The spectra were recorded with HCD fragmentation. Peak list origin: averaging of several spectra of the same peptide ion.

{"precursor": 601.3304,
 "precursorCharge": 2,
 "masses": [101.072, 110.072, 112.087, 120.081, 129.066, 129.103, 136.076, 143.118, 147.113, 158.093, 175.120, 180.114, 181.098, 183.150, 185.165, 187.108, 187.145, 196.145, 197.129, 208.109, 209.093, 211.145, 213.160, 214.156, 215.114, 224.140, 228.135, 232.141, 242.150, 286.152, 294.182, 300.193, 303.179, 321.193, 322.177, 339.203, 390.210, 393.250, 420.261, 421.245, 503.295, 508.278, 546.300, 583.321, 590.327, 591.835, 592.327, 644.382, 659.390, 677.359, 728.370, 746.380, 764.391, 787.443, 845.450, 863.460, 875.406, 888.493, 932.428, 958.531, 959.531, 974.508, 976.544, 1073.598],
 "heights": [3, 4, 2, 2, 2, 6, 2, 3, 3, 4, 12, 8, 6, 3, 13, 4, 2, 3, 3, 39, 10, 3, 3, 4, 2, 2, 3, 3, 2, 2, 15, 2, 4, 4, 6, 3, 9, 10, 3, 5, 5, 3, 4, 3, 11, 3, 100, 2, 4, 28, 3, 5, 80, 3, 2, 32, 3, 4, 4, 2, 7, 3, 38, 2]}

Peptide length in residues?
Number of residues: 12.

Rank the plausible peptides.
QPIVSSSLSAGR 99%

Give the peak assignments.
175.120	y1
232.141	y2
303.179	y3
390.210	y4
503.295	y5
590.327	y6
677.359	y7
764.391	y8
863.460	y9
976.544	y10
1073.598	y11
339.203	b3
158.093	y1-NH3
215.114	y2-NH3
286.152	y3-NH3
746.380	y8-H2O
845.450	y9-H2O
958.531	y10-H2O
208.109	b2-H2O
209.093	b2-NH3
321.193	b3-H2O
322.177	b3-NH3
420.261	b4-H2O
421.245	b4-NH3
508.278	b5-NH3
101.072	a1
592.327	precursor-H2O(2+)
129.066	int. AG
183.150	int. PI-CO
185.165	int. IV-CO
187.108	int. VS
211.145	int. PI
213.160	int. IV
300.193	int. IVS
112.087	imm R-NH3

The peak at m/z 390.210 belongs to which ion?
The ion observed at m/z 390.210 is y4. It represents the last 4 residues (SAGR), charge 1+.

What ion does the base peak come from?
The identity of the m/z 592.327 peak is precursor-H2O(2+): the whole peptide after loss of water.